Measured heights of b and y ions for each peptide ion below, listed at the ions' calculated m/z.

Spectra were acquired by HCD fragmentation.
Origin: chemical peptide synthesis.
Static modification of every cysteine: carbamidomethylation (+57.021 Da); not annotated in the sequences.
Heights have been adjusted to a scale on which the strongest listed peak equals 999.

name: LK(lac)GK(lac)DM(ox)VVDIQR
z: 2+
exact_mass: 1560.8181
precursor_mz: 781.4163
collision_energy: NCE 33
x: [175.119, 303.178, 314.207, 371.229, 416.262, 531.289, 571.345, 630.357, 724.874, 729.425, 876.461, 932.476, 991.488, 1031.544, 1191.604, 1248.625, 1448.741]
h: [291, 262, 448, 156, 415, 459, 67, 363, 125, 201, 203, 21, 307, 19, 64, 999, 21]
ion: ["y1", "y2", "b2", "b3", "y3", "y4", "b4", "y5", "y11++", "y6", "y7", "b7", "y8", "b8", "y9", "y10", "y11"]

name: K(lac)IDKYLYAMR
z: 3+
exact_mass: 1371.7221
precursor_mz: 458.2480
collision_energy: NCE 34
x: [175.119, 306.159, 377.197, 429.234, 540.260, 557.329, 653.344, 720.393]
h: [506, 146, 468, 64, 999, 203, 186, 265]
ion: ["y1", "y2", "y3", "b3", "y4", "b4", "y5", "b5"]

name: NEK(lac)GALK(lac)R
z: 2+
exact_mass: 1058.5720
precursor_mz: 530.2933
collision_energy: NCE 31
x: [175.119, 244.093, 251.119, 308.692, 375.235, 408.751, 444.209, 473.272, 488.319, 501.230, 559.356, 572.267, 616.378, 685.352, 816.494, 945.536]
h: [340, 155, 1, 1, 147, 68, 212, 8, 264, 17, 151, 2, 999, 3, 228, 4]
ion: ["y1", "b2", "b4++", "y5++", "y2", "y6++", "b3", "y7++", "y3", "b4", "y4", "b5", "y5", "b6", "y6", "y7"]

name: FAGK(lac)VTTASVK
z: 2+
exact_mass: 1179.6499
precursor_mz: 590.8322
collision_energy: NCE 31
x: [147.113, 219.113, 246.181, 253.153, 276.134, 333.213, 389.211, 404.250, 453.269, 468.245, 476.250, 481.779, 505.298, 517.298, 575.319, 606.346, 705.414, 777.414, 848.451, 905.530, 962.552, 1033.589]
h: [460, 725, 87, 8, 66, 111, 5, 110, 114, 4, 146, 53, 199, 50, 74, 798, 999, 10, 11, 129, 741, 256]
ion: ["y1", "b2", "y2", "y5++", "b3", "y3", "b7++", "y4", "y8++", "b9++", "b4", "y9++", "y5", "y10++", "b5", "y6", "y7", "b7", "b8", "y8", "y9", "y10"]

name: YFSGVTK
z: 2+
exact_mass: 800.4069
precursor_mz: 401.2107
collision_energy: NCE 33
x: [147.113, 248.160, 311.139, 347.229, 404.250, 491.282, 638.351]
h: [682, 999, 36, 102, 182, 665, 400]
ion: ["y1", "y2", "b2", "y3", "y4", "y5", "y6"]

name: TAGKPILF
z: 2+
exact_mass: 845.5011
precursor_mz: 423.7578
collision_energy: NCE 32
x: [166.086, 173.092, 228.134, 279.170, 284.676, 341.218, 358.208, 373.234, 455.261, 489.307, 568.345, 617.402, 674.424, 681.429, 745.461]
h: [999, 789, 15, 256, 51, 10, 88, 30, 49, 302, 461, 88, 744, 300, 293]
ion: ["y1", "b2", "b5++", "y2", "b6++", "b7++", "b4", "y7++", "b5", "y4", "b6", "y5", "y6", "b7", "y7"]

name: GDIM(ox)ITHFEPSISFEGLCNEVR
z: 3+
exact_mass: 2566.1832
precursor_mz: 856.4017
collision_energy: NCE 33
x: [175.119, 274.187, 286.140, 433.175, 517.273, 647.307, 960.949, 1060.477]
h: [999, 162, 104, 176, 181, 281, 129, 400]
ion: ["y1", "y2", "b3", "b4", "y4", "b6", "y16++", "b9"]

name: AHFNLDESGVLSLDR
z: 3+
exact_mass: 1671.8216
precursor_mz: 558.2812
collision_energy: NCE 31
x: [105.055, 175.119, 209.103, 290.146, 302.177, 349.666, 356.172, 380.222, 457.704, 470.215, 488.259, 490.262, 583.299, 603.346, 698.326, 702.414, 759.436, 827.368, 846.468, 971.422, 1070.490]
h: [4, 999, 114, 56, 44, 4, 45, 31, 7, 147, 31, 346, 83, 380, 50, 92, 61, 8, 73, 102, 41]
ion: ["b2++", "y1", "b2", "y2", "y5++", "b6++", "b3", "y7++", "b8++", "b4", "y9++", "y4", "b5", "y5", "b6", "y6", "y7", "b7", "y8", "b9", "b10"]